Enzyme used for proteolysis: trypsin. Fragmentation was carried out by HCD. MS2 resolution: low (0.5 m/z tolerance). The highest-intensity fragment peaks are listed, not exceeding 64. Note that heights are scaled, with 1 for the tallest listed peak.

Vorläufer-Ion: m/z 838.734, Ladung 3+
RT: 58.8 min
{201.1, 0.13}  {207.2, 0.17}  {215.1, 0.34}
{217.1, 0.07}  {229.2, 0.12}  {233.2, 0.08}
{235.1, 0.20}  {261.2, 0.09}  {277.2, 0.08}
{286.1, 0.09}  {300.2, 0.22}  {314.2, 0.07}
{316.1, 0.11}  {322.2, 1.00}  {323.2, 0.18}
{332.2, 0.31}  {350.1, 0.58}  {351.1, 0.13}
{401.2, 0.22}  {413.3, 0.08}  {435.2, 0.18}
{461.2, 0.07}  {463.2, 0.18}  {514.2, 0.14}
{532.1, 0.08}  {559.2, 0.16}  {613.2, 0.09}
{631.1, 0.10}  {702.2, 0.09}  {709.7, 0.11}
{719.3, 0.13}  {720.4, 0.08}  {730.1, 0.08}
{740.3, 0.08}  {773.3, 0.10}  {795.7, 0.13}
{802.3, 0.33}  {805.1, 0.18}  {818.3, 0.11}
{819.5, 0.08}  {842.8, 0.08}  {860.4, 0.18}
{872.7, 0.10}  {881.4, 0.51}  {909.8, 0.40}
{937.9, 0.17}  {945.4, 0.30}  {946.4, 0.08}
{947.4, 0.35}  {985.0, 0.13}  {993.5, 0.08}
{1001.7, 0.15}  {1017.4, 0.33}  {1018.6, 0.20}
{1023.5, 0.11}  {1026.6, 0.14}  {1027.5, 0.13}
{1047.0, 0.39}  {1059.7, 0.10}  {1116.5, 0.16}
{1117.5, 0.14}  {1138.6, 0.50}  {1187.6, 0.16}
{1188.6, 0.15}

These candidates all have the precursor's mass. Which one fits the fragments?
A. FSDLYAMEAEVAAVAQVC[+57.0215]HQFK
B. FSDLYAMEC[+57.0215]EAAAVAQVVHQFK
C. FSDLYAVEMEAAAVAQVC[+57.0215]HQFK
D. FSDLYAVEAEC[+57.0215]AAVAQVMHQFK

Pick C, FSDLYAVEMEAAAVAQVC[+57.0215]HQFK. b and y ion matches: 14 for A, 9 for B, 16 for C and 9 for D.

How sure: 0.99
Labelled peaks: {"207.2": "a2", "217.1": "b2-H2O", "235.1": "b2", "277.2": "y2-NH3", "322.2": "a3", "332.2": "b3-H2O", "350.1": "b3", "351.1": "b3 13C", "435.2": "a4", "463.2": "b4", "559.2": "y4 or y9²⁺", "719.3": "y5", "720.4": "y5 13C", "730.1": "y13²⁺", "740.3": "b14-H2O²⁺", "795.7": "y14²⁺", "818.3": "y6", "909.8": "y16²⁺", "945.4": "y17²⁺", "946.4": "y7", "1017.4": "y8", "1018.6": "y8 13C", "1026.6": "y18²⁺", "1047.0": "b19²⁺", "1116.5": "y9", "1117.5": "y9 13C", "1187.6": "y10", "1188.6": "y10 13C"}